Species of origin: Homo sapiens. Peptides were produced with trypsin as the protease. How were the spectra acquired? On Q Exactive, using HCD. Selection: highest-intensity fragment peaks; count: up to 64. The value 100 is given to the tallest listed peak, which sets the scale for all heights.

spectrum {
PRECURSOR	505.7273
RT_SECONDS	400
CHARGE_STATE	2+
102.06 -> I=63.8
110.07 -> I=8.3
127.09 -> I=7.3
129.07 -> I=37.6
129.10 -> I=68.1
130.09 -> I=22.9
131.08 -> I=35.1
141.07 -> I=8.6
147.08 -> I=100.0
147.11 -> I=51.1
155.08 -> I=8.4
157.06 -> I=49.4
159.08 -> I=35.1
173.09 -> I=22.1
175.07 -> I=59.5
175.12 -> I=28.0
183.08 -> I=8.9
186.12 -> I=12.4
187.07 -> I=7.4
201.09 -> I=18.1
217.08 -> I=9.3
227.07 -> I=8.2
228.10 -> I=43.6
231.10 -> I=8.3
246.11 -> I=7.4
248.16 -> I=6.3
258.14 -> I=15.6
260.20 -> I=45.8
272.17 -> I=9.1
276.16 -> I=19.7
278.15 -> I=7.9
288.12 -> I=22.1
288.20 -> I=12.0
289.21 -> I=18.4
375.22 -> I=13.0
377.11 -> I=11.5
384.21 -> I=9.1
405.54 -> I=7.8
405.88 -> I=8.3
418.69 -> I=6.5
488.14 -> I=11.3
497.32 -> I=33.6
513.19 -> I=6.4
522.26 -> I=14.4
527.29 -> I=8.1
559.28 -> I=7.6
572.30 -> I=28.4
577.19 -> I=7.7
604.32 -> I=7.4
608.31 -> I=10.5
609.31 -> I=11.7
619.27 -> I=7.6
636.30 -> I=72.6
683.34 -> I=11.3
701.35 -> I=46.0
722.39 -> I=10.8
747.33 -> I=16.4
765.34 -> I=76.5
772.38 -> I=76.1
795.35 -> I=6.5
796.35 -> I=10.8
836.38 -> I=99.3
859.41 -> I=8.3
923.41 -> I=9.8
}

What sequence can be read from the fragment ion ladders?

The precursor appears at m/z 505.7273 with charge 2+; its neutral mass is 1009.440 Da.

Here is the y series, read from the C-terminus and starting from water plus a proton (19.018):
y1 147.11: +128.09 = K
y2 260.20: +113.09 = L/I
y3 375.22: +115.02 = D
y4 522.26: +147.04 = M(+15.99)
y5 636.30: +114.04 = N
y6 765.34: +129.04 = E
y7 836.38: +71.04 = A
y8 923.41: +87.03 = S
How far from the last y ion to MH+? 87.04 = S

b series, read from the N-terminus, starting from a proton (1.007):
b2 175.07: +174.06 = maybe S + S
b3 246.11: +71.04 = A

SSAENM[+15.9949]DLK, calculated mass 1009.439 Da, is the peptide that was matched. The mass differences alone cannot distinguish L from I.

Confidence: confident, 99%
Matched peaks:
ion	m/z
y(1)	147.11
y(2)	260.20
y(3)	375.22
y(4)	522.26
y(5)	636.30
y(6)	765.34
y(7)	836.38
y(7)(2+)	418.69
y(8)	923.41
b(2)	175.07
b(3)	246.11
y(1)-H2O	129.10
y(1)-NH3	130.09
y(5)-CH4SO	572.30
y(5)-NH3	619.27
y(6)-CH4SO	701.35
y(6)-H2O	747.33
y(7)-CH4SO	772.38
y(8)-CH4SO	859.41
b(2)-H2O	157.06
b(3)-H2O	228.10
a(2)	147.08
int SA-CO	131.08
int SA-H2O	141.07
int SA	159.08
int AE-CO	173.09
int AE-H2O	183.08
int AE	201.09
int SAE	288.12
int NM[+15.9949]D	377.11
imm. E	102.06